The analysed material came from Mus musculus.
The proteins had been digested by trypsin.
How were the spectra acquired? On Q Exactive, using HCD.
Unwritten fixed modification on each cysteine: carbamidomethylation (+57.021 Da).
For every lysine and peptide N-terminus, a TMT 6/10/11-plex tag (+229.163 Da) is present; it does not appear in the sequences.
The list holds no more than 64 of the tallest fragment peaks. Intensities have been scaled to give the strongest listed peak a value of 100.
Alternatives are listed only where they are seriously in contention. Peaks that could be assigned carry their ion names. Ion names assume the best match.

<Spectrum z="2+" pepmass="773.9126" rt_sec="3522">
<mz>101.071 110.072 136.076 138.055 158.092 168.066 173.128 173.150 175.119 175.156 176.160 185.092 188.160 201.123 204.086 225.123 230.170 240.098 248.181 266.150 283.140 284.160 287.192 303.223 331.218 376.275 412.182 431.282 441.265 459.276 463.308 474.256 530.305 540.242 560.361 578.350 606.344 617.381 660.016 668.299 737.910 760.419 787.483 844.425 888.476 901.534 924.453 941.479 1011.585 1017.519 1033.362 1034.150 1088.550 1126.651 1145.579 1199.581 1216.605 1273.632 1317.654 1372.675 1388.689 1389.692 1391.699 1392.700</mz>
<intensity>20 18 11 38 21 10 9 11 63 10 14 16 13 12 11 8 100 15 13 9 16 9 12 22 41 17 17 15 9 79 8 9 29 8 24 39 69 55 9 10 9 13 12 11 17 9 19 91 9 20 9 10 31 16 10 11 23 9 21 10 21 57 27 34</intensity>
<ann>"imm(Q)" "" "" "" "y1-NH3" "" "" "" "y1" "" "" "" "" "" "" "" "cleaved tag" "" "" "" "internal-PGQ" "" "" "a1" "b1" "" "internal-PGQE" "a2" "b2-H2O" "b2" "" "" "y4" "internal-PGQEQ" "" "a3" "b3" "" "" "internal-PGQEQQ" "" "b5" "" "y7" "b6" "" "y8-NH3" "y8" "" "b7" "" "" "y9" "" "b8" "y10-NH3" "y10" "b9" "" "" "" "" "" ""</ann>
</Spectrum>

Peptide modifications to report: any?
None.

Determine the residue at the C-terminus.
The residue is arginine (R).

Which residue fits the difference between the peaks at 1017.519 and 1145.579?
Observed difference: 128.060. Matching residue: glutamine (Q). Residue mass: 128.059.

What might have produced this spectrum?
TQFPGQEQQVR
Probability: 99%
Not ruled out: -

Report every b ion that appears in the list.
b1, b2, b3, b5, b6, b7, b8 and b9.

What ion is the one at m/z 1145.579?
It is b8 at m/z 1145.579: the first 8 residues (TQFPGQEQ), charge 1+.

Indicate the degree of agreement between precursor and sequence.
From the calculated m/z, 773.9124, an error of +0.3 ppm follows.